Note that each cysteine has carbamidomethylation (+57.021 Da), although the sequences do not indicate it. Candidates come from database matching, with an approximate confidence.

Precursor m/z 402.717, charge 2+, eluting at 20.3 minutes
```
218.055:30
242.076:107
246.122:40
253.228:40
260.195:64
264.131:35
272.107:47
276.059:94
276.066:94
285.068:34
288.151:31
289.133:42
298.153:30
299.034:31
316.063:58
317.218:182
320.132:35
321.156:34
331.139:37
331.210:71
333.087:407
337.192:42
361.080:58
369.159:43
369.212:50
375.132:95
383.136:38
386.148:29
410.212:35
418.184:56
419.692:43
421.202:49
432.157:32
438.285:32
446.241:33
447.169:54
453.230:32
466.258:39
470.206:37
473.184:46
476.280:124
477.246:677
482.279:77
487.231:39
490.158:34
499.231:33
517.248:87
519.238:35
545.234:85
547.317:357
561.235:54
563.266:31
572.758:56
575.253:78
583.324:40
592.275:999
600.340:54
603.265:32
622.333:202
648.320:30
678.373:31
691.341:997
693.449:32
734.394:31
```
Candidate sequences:
#1 LVDCGLK (confidence 99%)
PTMs: only the fixed ones; Chemical formula: C34H61N9O11S; Calculated mass: 803.4211 Da; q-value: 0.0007; Protein match: Cytokinin riboside 5'-monophosphate phosphoribohydrolase (CCNA_00853, A0A0H3C6P1); Species: Caulobacter vibrioides; Observed mass: 803.419 Da; Stretches of unproven order: L6-K7
Marked peaks:
y2 260.195
y3 317.218
y4 477.246
y5 592.275
y6 691.341
b5 545.234
y5-NH3 575.253
b4-H2O 470.206
DC internal 276.066
CGL internal 331.139
DCG internal 333.087
VDC internal 375.132

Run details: Organism of origin: Caulobacter vibrioides NA1000. Sample conditions: strain: NA1000; material: whole cells. The digestion used trypsin. Spectra were acquired on timsTOF Pro.